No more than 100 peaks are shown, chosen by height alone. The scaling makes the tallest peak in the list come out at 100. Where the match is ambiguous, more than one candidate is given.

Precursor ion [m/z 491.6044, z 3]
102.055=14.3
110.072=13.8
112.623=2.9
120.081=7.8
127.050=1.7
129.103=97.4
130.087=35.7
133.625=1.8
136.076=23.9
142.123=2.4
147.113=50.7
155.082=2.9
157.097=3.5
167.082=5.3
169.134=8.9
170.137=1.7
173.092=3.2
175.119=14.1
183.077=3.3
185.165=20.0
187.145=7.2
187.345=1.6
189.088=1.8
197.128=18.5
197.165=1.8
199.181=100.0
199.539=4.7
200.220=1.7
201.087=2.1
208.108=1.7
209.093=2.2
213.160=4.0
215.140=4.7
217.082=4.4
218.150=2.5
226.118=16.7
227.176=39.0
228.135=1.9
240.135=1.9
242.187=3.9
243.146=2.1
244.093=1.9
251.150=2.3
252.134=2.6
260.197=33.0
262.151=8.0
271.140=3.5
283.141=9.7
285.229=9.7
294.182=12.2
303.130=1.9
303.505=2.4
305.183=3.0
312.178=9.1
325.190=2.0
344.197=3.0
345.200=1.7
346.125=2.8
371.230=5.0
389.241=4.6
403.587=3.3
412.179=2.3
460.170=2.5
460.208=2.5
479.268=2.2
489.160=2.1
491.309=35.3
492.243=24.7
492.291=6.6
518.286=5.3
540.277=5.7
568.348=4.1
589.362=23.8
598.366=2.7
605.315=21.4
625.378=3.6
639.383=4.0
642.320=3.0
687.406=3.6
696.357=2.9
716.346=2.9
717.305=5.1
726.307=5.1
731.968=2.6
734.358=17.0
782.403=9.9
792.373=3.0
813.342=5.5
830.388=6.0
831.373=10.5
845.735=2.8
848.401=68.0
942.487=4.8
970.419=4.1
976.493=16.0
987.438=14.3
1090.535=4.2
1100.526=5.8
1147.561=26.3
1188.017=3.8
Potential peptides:
1. ILVGNKNESEELK | near certain, 99%
Mods: none
Elemental formula: C63H109N17O23
Calculated mass: 1471.7882 Da
Backbone bonds with an ion: 11 of 12
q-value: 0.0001
Protein's organism: Schistosoma mansoni
Stretches of unproven order: none
Marked peaks:
147.113,y1 +K
260.197,y2 +L
389.241,y3 +E
518.286,y4 +E
605.315,y5 +S
734.358,y6 +E
848.401,y7 +N
976.493,y8 +K
1090.535,y9 +N
1147.561,y10 +G
227.176,b2 +IL
129.103,y1-H2O
130.087,y1-NH3
242.187,y2-H2O
371.230,y3-H2O
716.346,y6-H2O
830.388,y7-H2O
831.373,y7-NH3
199.181,a2
157.097,internal VG
185.165,internal LV-CO
189.088,internal ES-CO
213.160,internal LV
217.082,internal ES
243.146,internal NK
244.093,internal NE
271.140,internal VGN
346.125,internal ESE
460.170,internal NESE
102.055,immonium E

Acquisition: Sample organism: Schistosoma mansoni. Sample details: material: esophageal fragment; time: adult, 45 days after mouse infection. Protein digestion was performed with trypsin.